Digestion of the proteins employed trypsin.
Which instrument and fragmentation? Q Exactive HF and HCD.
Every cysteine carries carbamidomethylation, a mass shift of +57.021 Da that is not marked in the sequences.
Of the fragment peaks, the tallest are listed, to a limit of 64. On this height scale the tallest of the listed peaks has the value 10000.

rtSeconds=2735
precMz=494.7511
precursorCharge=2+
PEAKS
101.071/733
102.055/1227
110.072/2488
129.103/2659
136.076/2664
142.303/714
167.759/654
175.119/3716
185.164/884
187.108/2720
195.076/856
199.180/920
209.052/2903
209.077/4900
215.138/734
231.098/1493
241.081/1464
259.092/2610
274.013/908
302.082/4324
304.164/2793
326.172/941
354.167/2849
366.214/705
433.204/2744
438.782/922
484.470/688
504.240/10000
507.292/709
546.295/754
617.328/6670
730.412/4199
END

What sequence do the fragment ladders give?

Taking the precursor at m/z 494.7511 with its charge of 2+, we get a neutral mass of 987.488 Da.

y series, C-terminal end first, starting from the mass of water plus a proton (19.018):
y1 175.119: +156.101 = R
y2 304.164: +129.045 = E
y3 433.204: +129.040 = E
y4 504.240: +71.036 = A
y5 617.328: +113.088 = L/I
y6 730.412: +113.084 = L/I
MH+ - last y ion: 258.08 = a gap consistent with E + E

Result: [258.08 Da]LLAEER, incomplete where a mass is shown. Each L may be isoleucine.

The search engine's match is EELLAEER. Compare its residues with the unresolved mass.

The gap of 258.08 is EE, calculated 258.085.
Calculated mass 987.487 Da; observed 987.488 Da.

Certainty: firm, 99%
Matched peaks: a1+ (102.06); y1+ (175.12); a2+ (231.10); b2-H2O+ (241.08); b2+ (259.09); y2+ (304.16); b3-H2O+ (354.17); y3+ (433.20); y4+ (504.24); y5+ (617.33); y6+ (730.41)